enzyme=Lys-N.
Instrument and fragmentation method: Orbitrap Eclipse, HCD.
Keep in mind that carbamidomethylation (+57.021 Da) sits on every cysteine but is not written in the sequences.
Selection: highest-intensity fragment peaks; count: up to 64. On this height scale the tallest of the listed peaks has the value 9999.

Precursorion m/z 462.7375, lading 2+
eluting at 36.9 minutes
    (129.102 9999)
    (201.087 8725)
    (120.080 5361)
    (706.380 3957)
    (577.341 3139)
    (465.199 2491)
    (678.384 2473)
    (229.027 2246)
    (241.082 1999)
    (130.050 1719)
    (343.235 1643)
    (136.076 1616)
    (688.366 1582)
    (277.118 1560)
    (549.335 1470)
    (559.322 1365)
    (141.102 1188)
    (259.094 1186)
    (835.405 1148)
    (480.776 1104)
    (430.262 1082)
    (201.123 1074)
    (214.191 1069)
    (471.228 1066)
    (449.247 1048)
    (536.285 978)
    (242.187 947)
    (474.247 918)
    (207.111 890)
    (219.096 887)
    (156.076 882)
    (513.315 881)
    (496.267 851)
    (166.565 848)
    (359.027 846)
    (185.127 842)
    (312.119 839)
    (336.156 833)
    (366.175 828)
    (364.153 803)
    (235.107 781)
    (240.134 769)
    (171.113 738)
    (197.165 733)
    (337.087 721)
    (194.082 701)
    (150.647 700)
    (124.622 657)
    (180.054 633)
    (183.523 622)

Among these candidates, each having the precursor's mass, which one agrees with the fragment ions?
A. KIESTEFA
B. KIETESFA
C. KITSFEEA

Candidate C.

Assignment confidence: 99%
Peaks accounted for: 120.080 F immonium, 201.087 y2-H2O+, 214.191 a2+, 219.096 y2+, 242.187 b2+, 336.156 int TSF, 343.235 b3+, 364.153 int SFE, 430.262 b4+, 465.199 int TSFE, 559.322 b5-H2O+, 577.341 b5+, 678.384 a6+, 688.366 b6-H2O+, 706.380 b6+, 835.405 b7+